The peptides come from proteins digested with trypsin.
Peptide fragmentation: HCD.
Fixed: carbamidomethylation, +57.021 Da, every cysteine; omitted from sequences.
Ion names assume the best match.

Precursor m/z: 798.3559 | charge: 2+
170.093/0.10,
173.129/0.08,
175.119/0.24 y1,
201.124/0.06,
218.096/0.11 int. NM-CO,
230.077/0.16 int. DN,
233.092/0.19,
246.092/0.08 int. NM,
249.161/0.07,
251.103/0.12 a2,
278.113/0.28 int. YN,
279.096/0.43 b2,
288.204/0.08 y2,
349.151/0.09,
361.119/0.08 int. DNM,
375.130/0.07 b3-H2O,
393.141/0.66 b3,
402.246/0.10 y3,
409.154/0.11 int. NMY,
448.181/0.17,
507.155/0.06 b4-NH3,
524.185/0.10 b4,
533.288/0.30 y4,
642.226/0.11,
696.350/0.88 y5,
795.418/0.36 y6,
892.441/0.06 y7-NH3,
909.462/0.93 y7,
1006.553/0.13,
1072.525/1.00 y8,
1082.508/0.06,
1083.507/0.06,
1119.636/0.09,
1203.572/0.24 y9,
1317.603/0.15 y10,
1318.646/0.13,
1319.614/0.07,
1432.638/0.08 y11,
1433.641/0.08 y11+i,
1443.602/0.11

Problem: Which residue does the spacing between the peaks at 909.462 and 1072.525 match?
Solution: That is a gap of 163.063, so it matches tyrosine (Y) (residue mass 163.063).

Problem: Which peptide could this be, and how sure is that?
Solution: YDNMYNVYMNLR (almost certain, 99%)

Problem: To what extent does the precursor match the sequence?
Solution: Referenced to the computed m/z of 798.3527, the error is +4.0 ppm.

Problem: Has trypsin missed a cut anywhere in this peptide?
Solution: No site was missed.